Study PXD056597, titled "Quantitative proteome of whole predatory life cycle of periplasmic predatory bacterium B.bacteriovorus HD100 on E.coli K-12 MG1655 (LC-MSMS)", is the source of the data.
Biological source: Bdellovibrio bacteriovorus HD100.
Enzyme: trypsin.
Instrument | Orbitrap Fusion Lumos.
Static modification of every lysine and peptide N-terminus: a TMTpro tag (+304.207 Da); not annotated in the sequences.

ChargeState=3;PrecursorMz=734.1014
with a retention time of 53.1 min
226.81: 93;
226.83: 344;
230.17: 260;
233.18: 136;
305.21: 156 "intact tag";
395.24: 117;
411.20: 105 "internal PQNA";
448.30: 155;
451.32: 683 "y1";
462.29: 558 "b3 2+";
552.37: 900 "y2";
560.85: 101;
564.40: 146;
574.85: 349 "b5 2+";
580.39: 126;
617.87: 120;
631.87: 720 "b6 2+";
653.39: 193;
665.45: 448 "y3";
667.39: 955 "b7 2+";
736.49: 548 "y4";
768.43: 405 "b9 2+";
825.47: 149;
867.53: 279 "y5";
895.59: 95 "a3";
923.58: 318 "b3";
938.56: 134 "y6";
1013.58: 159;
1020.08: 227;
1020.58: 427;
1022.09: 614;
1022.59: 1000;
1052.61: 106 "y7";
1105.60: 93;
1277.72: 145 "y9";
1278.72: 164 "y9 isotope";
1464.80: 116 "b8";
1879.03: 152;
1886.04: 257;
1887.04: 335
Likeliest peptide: KGEPQNAMAITK - 0.99
Calculated monoisotopic mass: 2199.2867 Da | Precursor mass error: -2.0 ppm | Backbone bonds with an ion: 8 of 11 | Taxon: Bdellovibrio bacteriovorus